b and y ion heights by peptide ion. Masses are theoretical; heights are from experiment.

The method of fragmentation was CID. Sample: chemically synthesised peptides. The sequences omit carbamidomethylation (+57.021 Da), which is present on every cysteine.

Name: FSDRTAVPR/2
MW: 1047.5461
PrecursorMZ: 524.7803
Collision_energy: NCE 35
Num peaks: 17
175.119 11 y_1
235.108 2 b_2
272.172 25 y_2
350.135 100 b_3
371.240 10 y_3
389.198 1 b_7(2+)
407.730 11 y_7(2+)
437.725 1 b_8(2+)
442.277 25 y_4
451.246 10 y_8(2+)
506.236 32 b_4
543.325 32 y_5
607.283 4 b_5
678.321 9 b_6
777.389 70 b_7
874.442 14 b_8
901.485 6 y_8

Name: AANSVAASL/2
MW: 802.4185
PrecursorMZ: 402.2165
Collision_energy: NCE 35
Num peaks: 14
132.102 14 y_1
143.081 3 b_2
219.134 42 y_2
257.124 2 b_3
290.171 29 y_3
344.156 10 b_4
361.208 76 y_4
443.225 100 b_5
460.277 12 y_5
514.262 46 b_6
547.309 9 y_6
585.299 47 b_7
661.352 5 y_7
672.331 45 b_8

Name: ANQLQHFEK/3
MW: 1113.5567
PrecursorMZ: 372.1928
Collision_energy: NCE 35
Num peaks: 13
147.113 2 y_1
186.087 25 b_2
280.645 11 y_4(2+)
314.146 9 b_3
344.674 23 y_5(2+)
346.677 2 b_6(2+)
401.216 57 y_6(2+)
423.224 4 y_3
427.230 4 b_4
465.246 100 y_7(2+)
484.733 4 b_8(2+)
522.267 84 y_8(2+)
560.283 4 y_4

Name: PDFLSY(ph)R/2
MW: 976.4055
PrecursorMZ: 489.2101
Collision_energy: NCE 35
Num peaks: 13
175.119 4 y_1
213.087 53 b_2
360.155 54 b_3
383.170 2 y_5(2+)
418.149 14 y_2
440.684 5 y_6(2+)
473.239 19 b_4
505.181 92 y_3
560.271 3 b_5
618.265 68 y_4
765.333 100 y_5
803.301 1 b_6
880.360 34 y_6

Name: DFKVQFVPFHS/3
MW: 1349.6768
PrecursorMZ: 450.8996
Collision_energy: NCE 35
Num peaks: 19
243.109 2 y_2
244.119 12 y_4(2+)
263.103 3 b_2
293.653 2 y_5(2+)
309.666 2 b_5(2+)
367.187 1 y_6(2+)
383.200 17 b_6(2+)
390.177 1 y_3
391.198 2 b_3
432.734 59 b_7(2+)
480.751 1 y_8(2+)
487.230 100 y_4
544.798 14 y_9(2+)
586.298 4 y_5
618.325 4 b_5
623.324 2 b_10(2+)
733.367 3 y_6
765.393 31 b_6
864.461 3 b_7

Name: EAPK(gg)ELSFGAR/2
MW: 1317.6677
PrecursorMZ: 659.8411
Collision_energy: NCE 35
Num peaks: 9
303.178 3 y_3
450.246 4 y_4
537.278 9 y_5
559.801 100 y_9(2+)
595.320 2 y_10(2+)
650.362 59 y_6
669.320 1 b_5
779.405 5 y_7
1118.595 1 y_9